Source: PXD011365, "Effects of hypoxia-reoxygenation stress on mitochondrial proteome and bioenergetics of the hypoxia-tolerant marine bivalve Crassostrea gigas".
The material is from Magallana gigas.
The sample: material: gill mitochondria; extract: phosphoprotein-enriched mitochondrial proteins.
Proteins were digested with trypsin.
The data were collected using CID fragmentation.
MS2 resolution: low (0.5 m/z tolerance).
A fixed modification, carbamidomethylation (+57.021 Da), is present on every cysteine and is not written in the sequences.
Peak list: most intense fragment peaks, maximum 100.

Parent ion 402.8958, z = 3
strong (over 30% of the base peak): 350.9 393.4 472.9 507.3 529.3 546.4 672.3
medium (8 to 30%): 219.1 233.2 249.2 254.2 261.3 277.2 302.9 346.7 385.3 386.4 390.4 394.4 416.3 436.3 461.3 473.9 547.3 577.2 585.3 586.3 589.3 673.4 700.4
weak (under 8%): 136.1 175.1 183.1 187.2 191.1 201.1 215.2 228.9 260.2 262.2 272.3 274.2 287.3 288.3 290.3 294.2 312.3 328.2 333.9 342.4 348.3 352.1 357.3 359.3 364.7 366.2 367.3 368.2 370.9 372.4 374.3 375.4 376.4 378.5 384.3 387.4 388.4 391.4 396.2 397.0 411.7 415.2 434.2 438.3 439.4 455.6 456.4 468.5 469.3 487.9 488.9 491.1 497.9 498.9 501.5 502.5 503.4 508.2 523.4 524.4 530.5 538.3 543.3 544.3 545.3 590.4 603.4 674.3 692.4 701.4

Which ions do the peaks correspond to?
ion	m/z
y1	175.1
y3	385.3
y4	456.4
y5	603.4
y6	700.4
y6 2+	350.9
b4	436.3
b5	507.3
b6 2+	302.9
b5 2+ or y2-H2O	254.2
b5 13C	508.2
y6 13C	701.4

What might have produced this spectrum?
HANIAPFAIPR (firm, 99%)

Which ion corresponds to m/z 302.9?
The peak at m/z 302.9 is assigned to b6 2+, which represents the first 6 residues (HANIAP), charge 2+.

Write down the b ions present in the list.
b4, b5 and b6.

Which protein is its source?
Cytochrome P450 2C3 (CGI_10028309, K1Q661), residues 348 to 358 (other genes whose proteins hold it: 1).